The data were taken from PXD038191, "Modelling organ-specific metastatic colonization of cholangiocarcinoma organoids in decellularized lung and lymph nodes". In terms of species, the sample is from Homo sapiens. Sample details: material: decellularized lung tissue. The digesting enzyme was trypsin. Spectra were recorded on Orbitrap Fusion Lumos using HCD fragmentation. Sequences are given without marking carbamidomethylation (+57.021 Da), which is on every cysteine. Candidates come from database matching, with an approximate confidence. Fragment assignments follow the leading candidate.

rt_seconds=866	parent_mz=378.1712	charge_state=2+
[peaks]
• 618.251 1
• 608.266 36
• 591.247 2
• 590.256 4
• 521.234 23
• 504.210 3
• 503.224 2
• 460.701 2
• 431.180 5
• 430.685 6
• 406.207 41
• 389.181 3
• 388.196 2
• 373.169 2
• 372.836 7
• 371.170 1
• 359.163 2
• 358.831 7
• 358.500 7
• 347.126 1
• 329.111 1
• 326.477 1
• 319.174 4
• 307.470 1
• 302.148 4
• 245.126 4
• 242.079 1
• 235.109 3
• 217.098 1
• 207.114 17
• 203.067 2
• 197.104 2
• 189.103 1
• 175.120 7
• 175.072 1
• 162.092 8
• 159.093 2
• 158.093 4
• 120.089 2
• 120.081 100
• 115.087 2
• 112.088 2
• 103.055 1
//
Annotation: 112.088 immonium R-17; 120.081 immonium F; 158.093 y1-17; 175.072 SN(deam)-28 internal; 175.120 y1; 203.067 SN(deam) internal; 207.114 a2; 217.098 b2-18; 235.109 b2; 245.126 y2-17; 302.148 y3-17; 319.174 y3; 388.196 y4-18; 389.181 y4-17; 406.207 y4; 503.224 y5-18; 504.210 y5-17; 521.234 y5; 590.256 y6-18; 608.266 y6
Candidate: FSN(deam)SGSR
Confidence: 99%
Modifications: deamidation on N3
Formula: C30H46N10O13
Precursor mass error: +4.3 ppm
Cleavages seen: 5 of 6
Protein: Phospholipase A2, membrane associated (PLA2G2A, P14555)
Residues: 88-94
Taxon: Homo sapiens
Precursor neutral mass: 754.328 Da